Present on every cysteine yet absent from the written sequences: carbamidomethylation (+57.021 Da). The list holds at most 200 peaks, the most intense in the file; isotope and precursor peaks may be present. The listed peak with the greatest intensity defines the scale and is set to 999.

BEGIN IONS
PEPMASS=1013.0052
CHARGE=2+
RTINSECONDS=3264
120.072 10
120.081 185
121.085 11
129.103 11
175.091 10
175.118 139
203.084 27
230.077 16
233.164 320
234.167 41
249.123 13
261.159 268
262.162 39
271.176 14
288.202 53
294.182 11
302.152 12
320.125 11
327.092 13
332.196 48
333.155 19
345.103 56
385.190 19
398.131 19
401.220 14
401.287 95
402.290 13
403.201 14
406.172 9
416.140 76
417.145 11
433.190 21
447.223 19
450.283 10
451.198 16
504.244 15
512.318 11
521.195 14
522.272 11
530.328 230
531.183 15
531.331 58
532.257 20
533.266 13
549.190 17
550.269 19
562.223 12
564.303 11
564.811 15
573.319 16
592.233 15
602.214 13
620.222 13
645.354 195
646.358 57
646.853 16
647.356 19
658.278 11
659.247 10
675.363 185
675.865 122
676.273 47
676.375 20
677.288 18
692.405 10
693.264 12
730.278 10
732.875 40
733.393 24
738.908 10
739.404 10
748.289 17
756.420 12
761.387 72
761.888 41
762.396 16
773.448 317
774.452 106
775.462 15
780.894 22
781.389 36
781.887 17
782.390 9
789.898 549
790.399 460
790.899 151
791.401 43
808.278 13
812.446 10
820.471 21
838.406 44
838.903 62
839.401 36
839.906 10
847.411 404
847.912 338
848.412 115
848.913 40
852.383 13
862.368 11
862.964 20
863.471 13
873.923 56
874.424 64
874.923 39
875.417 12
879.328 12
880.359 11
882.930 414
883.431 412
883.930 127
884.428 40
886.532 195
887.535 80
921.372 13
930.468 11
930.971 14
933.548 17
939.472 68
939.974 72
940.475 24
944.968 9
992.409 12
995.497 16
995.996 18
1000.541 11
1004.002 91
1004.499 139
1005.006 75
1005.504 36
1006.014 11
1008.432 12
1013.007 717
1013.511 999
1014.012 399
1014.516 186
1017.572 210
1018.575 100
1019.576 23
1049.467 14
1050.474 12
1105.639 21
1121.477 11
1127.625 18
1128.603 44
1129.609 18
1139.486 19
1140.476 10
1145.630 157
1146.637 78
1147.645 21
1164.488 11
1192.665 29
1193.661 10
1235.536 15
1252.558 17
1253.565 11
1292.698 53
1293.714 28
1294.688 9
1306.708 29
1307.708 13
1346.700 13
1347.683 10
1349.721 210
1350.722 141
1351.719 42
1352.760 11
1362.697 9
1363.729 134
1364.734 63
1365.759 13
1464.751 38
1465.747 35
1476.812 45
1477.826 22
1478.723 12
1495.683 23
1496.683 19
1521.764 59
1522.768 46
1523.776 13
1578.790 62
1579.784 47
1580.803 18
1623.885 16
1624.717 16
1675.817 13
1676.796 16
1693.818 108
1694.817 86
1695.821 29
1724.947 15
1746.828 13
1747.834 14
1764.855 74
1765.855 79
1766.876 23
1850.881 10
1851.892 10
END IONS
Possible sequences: {"FLAN[+0.9840]GGDGFQMIKDELLR": 0.99}
PTMs: deamidation on N4
Molecular formula: C90H141N23O28S
Explained intensity: 89%
Protein's organism: Homo sapiens
Precursor neutral mass: 2023.996 Da
Order not shown by the fragments: none
Peak labels: 120.081 Imm-F, 121.085 Imm-F isotope, 175.118 y1, 230.077 internal-N[+0.9840]GG, 233.164 a2, 234.167 a2 isotope, 261.159 b2, 262.162 b2 isotope, 271.176 y2-NH3, 288.202 y2, 320.125 internal-DGF, 332.196 b3, 333.155 internal-GFQ, 345.103 internal-N[+0.9840]GGD, 401.287 y3, 402.290 y3 isotope, 447.223 b4, 504.244 b5, 512.318 y4-H2O, 530.328 y4, 531.331 y4 isotope, 564.811 y9-NH3^2+, 573.319 y9^2+, 645.354 y5, 646.358 y5 isotope, 647.356 y5 2nd isotope, 658.278 b7-H2O, 675.363 y11^2+, 675.865 y11^2+ isotope, 732.875 y12^2+, 756.420 y6-NH3, 761.387 y13^2+, 761.888 y13^2+ isotope, 762.396 y13^2+ 2nd isotope, 773.448 y6, 774.452 y6 isotope, 780.894 y14-H2O^2+, 781.389 y14-NH3^2+, 781.887 y14-NH3^2+ isotope, 782.390 y14-NH3^2+ 2nd isotope, 789.898 y14^2+, 790.399 y14^2+ isotope, 790.899 y14^2+ 2nd isotope, 791.401 y14^2+ 3rd isotope, 838.406 y15-H2O^2+, 838.903 y15-NH3^2+, 839.401 y15-NH3^2+ isotope, 839.906 y15-NH3^2+ 2nd isotope, 847.411 y15^2+, 847.912 y15^2+ isotope, 848.412 y15^2+ 2nd isotope, 848.913 y15^2+ 3rd isotope, 862.368 b9-H2O, 873.923 y16-H2O^2+, 874.424 y16-H2O^2+ isotope, 874.923 y16-H2O^2+ 2nd isotope, 875.417 y16-H2O^2+ 3rd isotope, 882.930 y16^2+, 883.431 y16^2+ isotope, 883.930 y16^2+ 2nd isotope, 884.428 y16^2+ 3rd isotope, 886.532 y7, 887.535 y7 isotope, 930.468 y17-H2O^2+, 930.971 y17-H2O^2+ isotope, 939.472 y17^2+, 939.974 y17^2+ isotope, 940.475 y17^2+ 2nd isotope, 1000.541 y8-NH3, 1004.002 parent-H2O^2+, 1004.499 parent-NH3^2+, 1005.006 parent-NH3^2+ isotope, 1005.504 parent-NH3^2+ 2nd isotope, 1006.014 parent-NH3^2+ 3rd isotope, 1008.432 b10, 1013.007 parent^2+, 1013.511 parent^2+ isotope, 1014.012 parent^2+ 2nd isotope, 1014.516 parent^2+ 3rd isotope, 1017.572 y8, 1018.575 y8 isotope, 1019.576 y8 2nd isotope, 1121.477 b11-H2O, 1127.625 y9-H2O, 1128.603 y9-NH3, 1129.609 y9-NH3 isotope, 1139.486 b11, 1145.630 y9, 1146.637 y9 isotope, 1147.645 y9 2nd isotope, 1235.536 b12-NH3, 1252.558 b12, 1253.565 b12 isotope, 1292.698 y10, 1349.721 y11, 1350.722 y11 isotope, 1351.719 y11 2nd isotope, 1464.751 y12, 1465.747 y12 isotope, 1495.683 b14, 1496.683 b14 isotope, 1521.764 y13, 1522.768 y13 isotope, 1523.776 y13 2nd isotope, 1578.790 y14, 1579.784 y14 isotope, 1624.717 b15, 1675.817 y15-H2O, 1676.796 y15-NH3, 1693.818 y15, 1694.817 y15 isotope, 1695.821 y15 2nd isotope, 1746.828 y16-H2O, 1747.834 y16-H2O isotope, 1764.855 y16, 1765.855 y16 isotope, 1850.881 b17, 1851.892 b17 isotope

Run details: The sample originates from Homo sapiens. Fragmentation technique: HCD.